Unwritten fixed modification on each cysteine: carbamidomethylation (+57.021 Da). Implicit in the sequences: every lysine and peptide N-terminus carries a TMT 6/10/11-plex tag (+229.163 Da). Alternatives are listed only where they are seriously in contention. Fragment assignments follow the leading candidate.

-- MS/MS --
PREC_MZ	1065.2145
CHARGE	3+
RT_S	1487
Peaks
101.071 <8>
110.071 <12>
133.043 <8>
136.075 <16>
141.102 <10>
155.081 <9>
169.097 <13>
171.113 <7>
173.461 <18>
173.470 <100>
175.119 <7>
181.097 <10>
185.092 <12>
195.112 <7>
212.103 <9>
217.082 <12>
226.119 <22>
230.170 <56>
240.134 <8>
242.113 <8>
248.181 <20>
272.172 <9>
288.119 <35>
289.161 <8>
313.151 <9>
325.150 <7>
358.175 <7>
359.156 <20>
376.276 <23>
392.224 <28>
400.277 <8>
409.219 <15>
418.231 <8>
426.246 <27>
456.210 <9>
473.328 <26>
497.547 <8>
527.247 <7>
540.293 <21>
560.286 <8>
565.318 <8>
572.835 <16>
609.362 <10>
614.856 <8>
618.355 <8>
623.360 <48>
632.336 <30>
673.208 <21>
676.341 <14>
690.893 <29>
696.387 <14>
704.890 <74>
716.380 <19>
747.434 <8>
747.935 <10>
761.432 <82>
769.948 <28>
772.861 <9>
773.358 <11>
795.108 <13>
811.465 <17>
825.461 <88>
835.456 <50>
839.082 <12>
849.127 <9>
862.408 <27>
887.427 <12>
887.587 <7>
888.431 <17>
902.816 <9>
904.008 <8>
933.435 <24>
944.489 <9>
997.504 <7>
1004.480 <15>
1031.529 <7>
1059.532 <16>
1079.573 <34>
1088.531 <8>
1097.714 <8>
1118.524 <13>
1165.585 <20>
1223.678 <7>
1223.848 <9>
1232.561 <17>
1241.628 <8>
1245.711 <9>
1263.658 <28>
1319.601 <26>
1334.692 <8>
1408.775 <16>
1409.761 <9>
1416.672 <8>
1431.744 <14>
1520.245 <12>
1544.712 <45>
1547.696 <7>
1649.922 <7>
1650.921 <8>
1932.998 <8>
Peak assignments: 175.12 is y1, 272.17 is y2, 426.25 is y4, 676.34 is y6, 862.41 is y8, 933.44 is y9, 1004.48 is y10, 1118.52 is y11, 1232.56 is y12, 1319.60 is y13, 1544.71 is y15, 772.86 is y15^2, 400.28 is b2, 572.84 is b6^2, 1245.71 is b7, 623.36 is b7^2, 1408.78 is b8, 704.89 is b8^2, 761.43 is b9^2, 1649.92 is b10, 825.46 is b10^2, 409.22 is y4-NH3, 1059.53 is parent-NH3^3, 313.15 is internal-PQS, 101.07 is imm. Q, 136.08 is imm. Y, 230.17 is tag ion, 773.36 is y15^2 13C, 1650.92 is b10 13C
What it could be:
- LGKEEETYLQPQSNNAAGESYPGPR 0.99
Elemental formula: C133[13C]8H219N35[15N]2O47 | Share of listed intensity explained: 41% | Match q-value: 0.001 | Taxon: Chaetomium thermophilum | Neutral mass: 3192.622 Da | Stretches of unproven order: L1-G2, K3-E6, P11-Q12, G18-E19, S20-Y21, P22-G23

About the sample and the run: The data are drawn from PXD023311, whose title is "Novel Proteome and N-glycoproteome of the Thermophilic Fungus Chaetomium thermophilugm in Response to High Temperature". In terms of species, the sample is from Thermochaetoides thermophila. The sample: strain: CGMCC 3.17990; material: mycelium; medium: CCM medium; time: 3 days growth; temperature: 30, 50 and 55 °C mixed in one TMT set; fraction: 4. Enzyme used for proteolysis: trypsin. MS instrument: Q Exactive Plus | fragmentation: HCD.